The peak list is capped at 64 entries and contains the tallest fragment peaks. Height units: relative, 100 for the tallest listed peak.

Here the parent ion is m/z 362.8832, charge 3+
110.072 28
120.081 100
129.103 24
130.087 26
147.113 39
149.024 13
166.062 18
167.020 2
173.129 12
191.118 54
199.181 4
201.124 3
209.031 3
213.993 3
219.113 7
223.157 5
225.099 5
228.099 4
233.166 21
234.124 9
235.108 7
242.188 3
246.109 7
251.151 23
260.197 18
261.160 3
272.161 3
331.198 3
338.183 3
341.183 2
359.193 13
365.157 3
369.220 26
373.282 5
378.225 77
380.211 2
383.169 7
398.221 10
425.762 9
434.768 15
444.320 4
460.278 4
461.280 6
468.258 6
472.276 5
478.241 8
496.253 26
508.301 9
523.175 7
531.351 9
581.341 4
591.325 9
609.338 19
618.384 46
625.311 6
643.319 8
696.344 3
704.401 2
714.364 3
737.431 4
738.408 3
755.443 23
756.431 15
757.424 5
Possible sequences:
1. AFIHSSALIK [very strong, 99%]
Elemental formula: C51H83N13O13
Matched intensity: 76%
Cleavages seen: 9 of 9
Precursor neutral mass: 1085.628 Da
Ion assignments: 120.08 -> imm. F, 378.23 -> y7^2+, 191.12 -> a2, 618.38 -> y6, 147.11 -> y1, 110.07 -> imm. H, 130.09 -> y1-NH3, 369.22 -> y7-H2O^2+, 129.10 -> y1-H2O, 755.44 -> y7, 251.15 -> int. IH, 233.17 -> int. FI-CO, 260.20 -> y2, 434.77 -> y8^2+, 359.19 -> int. SSAL, 398.22 -> int. FIH, 508.30 -> y9^2+, 531.35 -> y5, 425.76 -> y8-H2O^2+, 643.32 -> b6, 383.17 -> int. HSSA, 246.11 -> int. SSA, 219.11 -> b2, 625.31 -> b6-H2O, 225.10 -> int. HS, 223.16 -> int. IH-CO, 373.28 -> y3, 444.32 -> y4, 737.43 -> y7-H2O, 228.10 -> int. SSA-H2O, 696.34 -> b7-H2O, 261.16 -> int. FI, 714.36 -> b7, 338.18 -> int. IHS, 242.19 -> y2-H2O, 272.16 -> int. SAL

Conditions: Source species: Homo sapiens. Proteins were digested with trypsin. The data were collected using HCD fragmentation.